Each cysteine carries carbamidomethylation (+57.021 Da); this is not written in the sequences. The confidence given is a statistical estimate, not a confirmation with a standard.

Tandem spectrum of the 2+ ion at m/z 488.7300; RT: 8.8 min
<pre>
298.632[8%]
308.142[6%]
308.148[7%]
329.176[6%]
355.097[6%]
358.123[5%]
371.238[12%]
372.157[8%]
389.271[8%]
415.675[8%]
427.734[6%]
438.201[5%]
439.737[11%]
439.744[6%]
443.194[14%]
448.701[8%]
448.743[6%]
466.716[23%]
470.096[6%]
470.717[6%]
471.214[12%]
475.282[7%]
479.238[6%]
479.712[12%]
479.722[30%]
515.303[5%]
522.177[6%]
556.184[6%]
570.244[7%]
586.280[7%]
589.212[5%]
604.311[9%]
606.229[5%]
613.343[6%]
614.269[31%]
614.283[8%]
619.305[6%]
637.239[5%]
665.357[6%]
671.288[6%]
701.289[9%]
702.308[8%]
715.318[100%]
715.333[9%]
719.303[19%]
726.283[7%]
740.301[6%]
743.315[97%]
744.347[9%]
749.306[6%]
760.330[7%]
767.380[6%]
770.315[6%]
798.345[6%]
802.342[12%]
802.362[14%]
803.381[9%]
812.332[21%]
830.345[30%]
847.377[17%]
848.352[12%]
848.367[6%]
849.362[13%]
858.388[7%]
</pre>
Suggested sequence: TRIY(+79.97)ESK
Posterior probability: 65%
Next best: RTIY(+79.97)ESK - 15%
Precursor neutral mass: 975.445 Da
Labelled peaks for the first candidate: b4-H2O++ at 298.63, b3+ at 371.24, b5++ at 372.16, b6++ at 415.68, y6++ at 438.20, p-H3PO4++ at 439.74, p-H2O++ at 479.72, y4+ at 606.23, b4+ at 614.27, y5-H2O+ at 701.29, a5+ at 715.32, y5+ at 719.30, b5-NH3+ at 726.28, b5+ at 743.32, b6-H2O+ at 812.33, b6+ at 830.35, y6-NH3+ at 858.39

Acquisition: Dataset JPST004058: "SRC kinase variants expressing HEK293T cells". The biological material was derived from Homo sapiens. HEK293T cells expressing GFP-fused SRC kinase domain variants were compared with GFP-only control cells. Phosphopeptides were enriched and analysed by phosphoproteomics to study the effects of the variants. Sample details: strain: HEK293T; material: cell lysate; extract: TiO2 phosphopeptide enrichment. Cleavage enzyme: trypsin.